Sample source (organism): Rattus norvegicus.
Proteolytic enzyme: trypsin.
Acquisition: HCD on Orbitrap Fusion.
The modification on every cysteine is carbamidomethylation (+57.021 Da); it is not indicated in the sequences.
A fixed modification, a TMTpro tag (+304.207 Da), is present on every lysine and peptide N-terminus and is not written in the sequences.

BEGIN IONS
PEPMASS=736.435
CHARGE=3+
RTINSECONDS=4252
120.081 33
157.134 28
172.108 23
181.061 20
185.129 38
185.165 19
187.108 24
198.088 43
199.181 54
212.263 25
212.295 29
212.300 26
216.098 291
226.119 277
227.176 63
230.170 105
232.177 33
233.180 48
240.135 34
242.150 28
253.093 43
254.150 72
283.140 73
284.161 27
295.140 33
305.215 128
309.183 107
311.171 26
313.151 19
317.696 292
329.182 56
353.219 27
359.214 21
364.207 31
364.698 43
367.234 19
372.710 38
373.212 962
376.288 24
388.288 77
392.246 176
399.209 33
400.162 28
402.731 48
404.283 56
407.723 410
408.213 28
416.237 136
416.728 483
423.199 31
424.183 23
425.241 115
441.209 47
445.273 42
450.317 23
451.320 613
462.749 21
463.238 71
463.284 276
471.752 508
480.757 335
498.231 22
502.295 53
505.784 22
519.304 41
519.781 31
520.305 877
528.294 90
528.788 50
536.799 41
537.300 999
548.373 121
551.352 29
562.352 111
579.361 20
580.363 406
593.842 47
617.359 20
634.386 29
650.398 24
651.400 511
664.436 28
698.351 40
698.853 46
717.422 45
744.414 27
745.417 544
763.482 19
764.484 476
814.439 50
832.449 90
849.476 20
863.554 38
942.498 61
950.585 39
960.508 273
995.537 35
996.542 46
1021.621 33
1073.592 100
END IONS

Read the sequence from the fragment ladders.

The precursor at m/z 736.435 with charge 3+ has a neutral mass of 2206.283 Da.

The y-ion series, read from the C-terminus, with a start of 19.018 (water plus a proton):
y1 451.320: +432.302 = K(+304.21)
y2 580.363: +129.043 = E
y3 651.400: +71.037 = A
y4 764.484: +113.084 = L/I
y5 863.554: +99.070 = V
y6 950.585: +87.031 = S
y7 1021.621: +71.036 = A
From the last y ion up to MH+: 1185.67 = an unread stretch

b-ion series, N-terminus onward, starting at 1.007 (a proton):
b1 392.246: +391.239 = S with the terminal +304.21
b2 463.284: +71.038 = A
b3 520.305: +57.021 = G
b4 617.359: +97.054 = P
b5 745.417: +128.058 = Q
b6 832.449: +87.032 = S
b7 960.508: +128.059 = Q
b8 1073.592: +113.084 = L/I

Joining the ladders at b 1073.592 and y 1021.621: 113.08 = L/I

Sequence matched: SAGPQSQLLASVIAEK (theoretical mass 2206.282 Da). The steps do not tell L from I, so the letters chosen there are not shown by the ladders.

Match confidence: almost certain
Peak labels: 451.32 -> y1, 580.36 -> y2, 651.40 -> y3, 764.48 -> y4, 863.55 -> y5, 950.59 -> y6, 1021.62 -> y7, 392.25 -> b1, 463.28 -> b2, 520.31 -> b3, 617.36 -> b4, 745.42 -> b5, 832.45 -> b6, 960.51 -> b7, 1073.59 -> b8, 562.35 -> y2-H2O, 445.27 -> b2-H2O, 502.30 -> b3-H2O, 814.44 -> b6-H2O, 942.50 -> b7-H2O, 717.42 -> a5, 157.13 -> int. LA-CO, 185.13 -> int. LA, 187.11 -> int. SV, 198.09 -> int. QS-H2O, 199.18 -> int. LL-CO, 216.10 -> int. QS, 226.12 -> int. PQ, 227.18 -> int. LL, 242.15 -> int. QL, 283.14 -> int. GPQ, 295.14 -> int. PQS-H2O, 311.17 -> int. SQL-H2O, 313.15 -> int. PQS, 329.18 -> int. SQL, 441.21 -> int. PQSQ, 305.22 -> whole tag